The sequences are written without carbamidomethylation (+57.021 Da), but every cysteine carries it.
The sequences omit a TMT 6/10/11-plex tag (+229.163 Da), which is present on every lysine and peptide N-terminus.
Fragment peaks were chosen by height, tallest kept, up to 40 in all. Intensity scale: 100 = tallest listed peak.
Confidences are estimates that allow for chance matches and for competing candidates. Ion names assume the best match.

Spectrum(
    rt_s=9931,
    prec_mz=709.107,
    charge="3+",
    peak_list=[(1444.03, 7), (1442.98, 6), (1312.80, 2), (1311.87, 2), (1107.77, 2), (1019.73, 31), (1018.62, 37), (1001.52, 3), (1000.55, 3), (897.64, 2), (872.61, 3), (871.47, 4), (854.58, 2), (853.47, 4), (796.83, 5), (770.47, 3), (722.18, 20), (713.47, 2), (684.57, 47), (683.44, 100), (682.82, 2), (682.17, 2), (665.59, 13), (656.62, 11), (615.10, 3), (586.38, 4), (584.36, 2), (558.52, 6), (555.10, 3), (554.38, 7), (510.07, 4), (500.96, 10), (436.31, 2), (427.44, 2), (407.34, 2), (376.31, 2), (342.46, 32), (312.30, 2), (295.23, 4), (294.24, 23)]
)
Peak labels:
* 376.31 = y_1
* 586.38 = y_3
* 683.44 = y_4
* 342.46 = y_4++
* 897.64 = y_6
* 1107.77 = y_8
* 554.38 = y_8++
* 584.36 = b_4
* 770.47 = b_6
* 871.47 = b_7
* 1018.62 = b_8
* 510.07 = b_8++
* 558.52 = b_9++
* 615.10 = b_10++
* 665.59 = b_11++
* 1442.98 = b_12
* 722.18 = b_12++
* 853.47 = b_7-H2O
* 1000.55 = b_8-H2O
* 500.96 = b_8-H2O++
* 656.62 = b_11-H2O++
* 684.57 = y_4 isotope
* 854.58 = b_7-H2O isotope
* 872.61 = b_7 isotope
Peptide: IAGLADTFPITLPPLK
P(correct): 99%
Matched intensity: 77%
From protein: V-type proton ATPase subunit C (PAPYR_2569, A0ABQ8USQ3)
Protein's organism: Paratrimastix pyriformis
Measured neutral mass: 2124.299 Da

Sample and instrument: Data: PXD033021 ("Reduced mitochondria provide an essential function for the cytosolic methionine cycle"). Taxonomy: Paratrimastix pyriformis. Sample conditions: material: cells; tmt channels: differential centrifugation subcellular fractions (LOPIT). Digested with trypsin. Acquisition details: instrument Orbitrap Fusion, fragmentation CID. Expect fragment mass errors of up to 0.5 m/z.